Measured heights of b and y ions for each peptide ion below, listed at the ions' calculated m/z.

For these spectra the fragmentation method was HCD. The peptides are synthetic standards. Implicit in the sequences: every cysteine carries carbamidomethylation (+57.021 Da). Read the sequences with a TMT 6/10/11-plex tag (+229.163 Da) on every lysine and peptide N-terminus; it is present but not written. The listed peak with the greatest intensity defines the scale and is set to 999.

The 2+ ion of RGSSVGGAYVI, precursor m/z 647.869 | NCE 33
132.102(30) (y1)
231.170(120) (y2)
415.738(30) (b7++)
451.256(310) (b8++)
532.788(999) (b9++)
582.322(539) (b10++)
716.425(10) (b5)
773.447(10) (b6)
830.468(20) (b7)
901.505(140) (b8)
1064.569(170) (b9)
1163.637(20) (b10)

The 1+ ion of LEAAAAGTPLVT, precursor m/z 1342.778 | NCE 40
219.134(20) (y2)
343.254(460) (b1)
429.271(10) (y4)
472.297(999) (b2)
543.334(859) (b3)
614.371(849) (b4)
685.408(480) (b5)
756.445(190) (b6)
813.467(140) (b7)
914.514(30) (b8)

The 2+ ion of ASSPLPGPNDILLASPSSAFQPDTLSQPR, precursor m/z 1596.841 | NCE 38
175.119(50) (y1)
272.172(150) (y2)
301.207(220) (b1)
388.239(280) (b2)
400.230(40) (y3)
475.271(619) (b3)
487.262(80) (y4)
572.324(90) (b4)
600.346(70) (y5)
685.408(999) (b5)
701.394(659) (y6)
782.461(30) (b6)
816.421(30) (y7)
839.482(150) (b7)
913.474(280) (y8)
1041.532(50) (y9)
1050.578(30) (b9)
1165.605(200) (b10)
1188.601(50) (y10)
1254.640(20) (y24++)
1259.638(40) (y11)
1278.689(60) (b11)
1346.670(30) (y12)
1391.773(60) (b12)
1433.702(20) (y13)
1504.857(40) (b13)
1530.755(160) (y14)
1575.894(30) (b14)
1617.787(90) (y15)
1662.926(10) (b15)
1688.824(70) (y16)
1801.908(30) (y17)
1914.992(20) (y18)

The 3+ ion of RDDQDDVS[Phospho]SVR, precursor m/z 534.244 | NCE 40
175.119(500) (y1)
251.153(120) (b2++)
274.187(60) (y2)
308.666(999) (b3++)
361.219(30) (y3)
372.696(40) (b4++)
430.209(310) (b5++)
487.722(390) (b6++)
616.325(80) (b3)